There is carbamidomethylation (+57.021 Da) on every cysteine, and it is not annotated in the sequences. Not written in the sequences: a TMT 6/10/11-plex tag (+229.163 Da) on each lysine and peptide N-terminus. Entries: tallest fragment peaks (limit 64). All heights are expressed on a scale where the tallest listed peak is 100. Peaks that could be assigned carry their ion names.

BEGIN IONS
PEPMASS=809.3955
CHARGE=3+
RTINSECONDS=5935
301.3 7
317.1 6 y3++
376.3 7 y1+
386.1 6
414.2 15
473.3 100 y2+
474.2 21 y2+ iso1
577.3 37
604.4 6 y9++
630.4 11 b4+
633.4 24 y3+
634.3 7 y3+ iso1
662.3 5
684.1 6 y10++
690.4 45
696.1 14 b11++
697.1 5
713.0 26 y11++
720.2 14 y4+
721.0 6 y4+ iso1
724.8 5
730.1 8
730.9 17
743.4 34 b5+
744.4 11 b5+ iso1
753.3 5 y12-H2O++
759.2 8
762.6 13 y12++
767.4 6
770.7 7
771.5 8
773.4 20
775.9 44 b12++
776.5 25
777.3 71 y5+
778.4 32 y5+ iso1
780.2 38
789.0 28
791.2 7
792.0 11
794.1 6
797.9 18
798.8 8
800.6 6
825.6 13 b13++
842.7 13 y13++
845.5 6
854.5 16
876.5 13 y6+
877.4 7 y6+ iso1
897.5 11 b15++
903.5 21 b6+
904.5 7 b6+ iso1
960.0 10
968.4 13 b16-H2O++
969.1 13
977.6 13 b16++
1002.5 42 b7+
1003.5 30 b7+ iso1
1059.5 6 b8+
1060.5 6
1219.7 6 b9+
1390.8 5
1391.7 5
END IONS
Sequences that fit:
1) IDTALCVGCGNCVGSCPK: 0.99
Elemental formula: C93[13C]8H170N26[15N]2O32S4; Monoisotopic mass: 2425.1628 Da; Precursor mass error: +0.8 ppm; Explained intensity: 62%; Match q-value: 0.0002; Protein: Flavin reductase family protein (PAPYR_2891, A0ABQ8UPC1); Order not fixed by the main ion series: I1-A4, G10-N11

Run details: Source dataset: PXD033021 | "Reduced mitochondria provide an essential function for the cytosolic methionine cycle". The sample is from Paratrimastix pyriformis. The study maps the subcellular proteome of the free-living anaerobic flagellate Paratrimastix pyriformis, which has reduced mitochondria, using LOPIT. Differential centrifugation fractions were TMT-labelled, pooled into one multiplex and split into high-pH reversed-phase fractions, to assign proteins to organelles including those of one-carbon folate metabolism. The proteins had been digested by trypsin. Acquired on Orbitrap Fusion with CID. Low-resolution MS/MS; allow 0.5 m/z on fragment masses.